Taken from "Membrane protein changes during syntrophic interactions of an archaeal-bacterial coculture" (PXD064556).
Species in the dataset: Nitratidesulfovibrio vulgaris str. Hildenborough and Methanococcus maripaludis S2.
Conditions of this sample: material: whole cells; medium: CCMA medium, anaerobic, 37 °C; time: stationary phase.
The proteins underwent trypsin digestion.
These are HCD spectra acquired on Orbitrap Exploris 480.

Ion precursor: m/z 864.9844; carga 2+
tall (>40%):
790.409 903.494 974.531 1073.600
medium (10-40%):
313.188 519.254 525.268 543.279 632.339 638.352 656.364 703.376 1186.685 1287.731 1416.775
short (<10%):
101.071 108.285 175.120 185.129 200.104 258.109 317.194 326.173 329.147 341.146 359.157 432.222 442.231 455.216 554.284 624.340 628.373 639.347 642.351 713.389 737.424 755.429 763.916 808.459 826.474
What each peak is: 175.12 y1, 317.19 y3, 432.22 y4, 519.25 y5, 632.34 y6, 703.38 y7, 790.41 y8, 903.49 y9, 974.53 y10, 1073.60 y11, 1186.69 y12, 1287.73 y13, 1416.78 y14, 185.13 b2, 313.19 b3, 442.23 b4, 543.28 b5, 656.36 b6, 755.43 b7, 826.47 b8, 763.92 y15-H2O++, 525.27 b5-H2O, 638.35 b6-H2O, 737.42 b7-H2O, 808.46 b8-H2O, 628.37 a6, 200.10 int(AQ), 258.11 int(QE), 329.15 int(AQE), 341.15 int(QET-H2O), 359.16 int(QET), 101.07 Imm-Q
Candidate peptides:
1. LAQETLVAISALSDAAR | 99%
Modifications: none
Monoisotopic mass: 1727.9418 Da
Precursor error: +7.2 ppm
Share of listed intensity explained: 95%
Cleavages seen: 14 of 16
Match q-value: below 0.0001
Protein's organism: Nitratidesulfovibrio vulgaris
Measured neutral mass: 1727.954 Da